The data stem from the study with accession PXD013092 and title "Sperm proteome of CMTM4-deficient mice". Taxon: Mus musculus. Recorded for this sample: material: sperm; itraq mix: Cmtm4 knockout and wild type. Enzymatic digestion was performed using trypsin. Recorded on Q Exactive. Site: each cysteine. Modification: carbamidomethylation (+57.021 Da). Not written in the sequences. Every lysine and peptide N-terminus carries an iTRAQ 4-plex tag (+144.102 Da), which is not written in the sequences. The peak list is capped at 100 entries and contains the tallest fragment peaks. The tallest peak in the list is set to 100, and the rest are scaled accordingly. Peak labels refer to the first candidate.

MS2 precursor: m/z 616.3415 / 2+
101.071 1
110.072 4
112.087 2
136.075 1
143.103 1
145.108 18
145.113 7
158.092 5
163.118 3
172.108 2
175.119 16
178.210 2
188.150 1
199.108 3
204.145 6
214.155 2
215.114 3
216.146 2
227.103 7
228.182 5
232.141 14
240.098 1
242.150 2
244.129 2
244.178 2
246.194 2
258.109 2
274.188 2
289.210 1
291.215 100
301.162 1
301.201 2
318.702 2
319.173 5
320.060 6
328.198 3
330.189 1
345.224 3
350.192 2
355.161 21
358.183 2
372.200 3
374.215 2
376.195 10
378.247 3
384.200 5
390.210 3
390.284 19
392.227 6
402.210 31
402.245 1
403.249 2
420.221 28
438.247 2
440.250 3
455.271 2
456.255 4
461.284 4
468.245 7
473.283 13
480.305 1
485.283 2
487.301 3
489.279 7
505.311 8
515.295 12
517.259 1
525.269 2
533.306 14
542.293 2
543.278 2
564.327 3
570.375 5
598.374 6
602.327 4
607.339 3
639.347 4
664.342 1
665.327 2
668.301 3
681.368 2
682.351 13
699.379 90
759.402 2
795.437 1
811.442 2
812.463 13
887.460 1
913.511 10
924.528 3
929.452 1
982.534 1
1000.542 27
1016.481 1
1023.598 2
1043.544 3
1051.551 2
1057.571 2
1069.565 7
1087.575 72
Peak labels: y1 = 175.119; y3 = 345.224; y4 = 473.283; y5 = 602.327; y6 = 699.379; y6++ = 350.192; y7 = 812.463; y8 = 913.511; b1 = 232.141; b2 = 319.173; b3 = 420.221; b4 = 533.306; b6 = 759.402; b7 = 887.460; b8 = 1000.542; b9 = 1057.571; y1-NH3 = 158.092; y2-NH3 = 215.114; y3-NH3 = 328.198; y4-H2O = 455.271; y4-NH3 = 456.255; y6-H2O = 681.368; y6-NH3 = 682.351; y7-NH3 = 795.437; b2-H2O = 301.162; b3-H2O = 402.210; b4-H2O = 515.295; b8-H2O = 982.534; a1 = 204.145; a3 = 392.227; a4 = 505.311; parent-H2O++ = 607.339; int. PE-CO = 199.108; int. QL-CO = 214.155; int. PE = 227.103; int. EQ-H2O = 240.098; int. QL = 242.150; int. EQ = 258.109; int. PEQ = 355.161; int. IPEQ = 468.245; int. PEQLG = 525.269; Imm-Q = 101.071; Imm-R-NH3 = 112.087; intact tag = 145.108
Top candidate: SSTIPEQLGR
Match probability: 99%
Other candidates: none close
Modified residues: only the fixed ones; Chemical formula: C49[13C]3H90N15[15N]O18; Error: -0.4 ppm; Bonds covered: 9 of 9; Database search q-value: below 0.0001; Protein: Probable phospholipid-transporting ATPase IIA (Atp9a, O70228); Taxon: Mus musculus; Order not fixed by the main ion series: none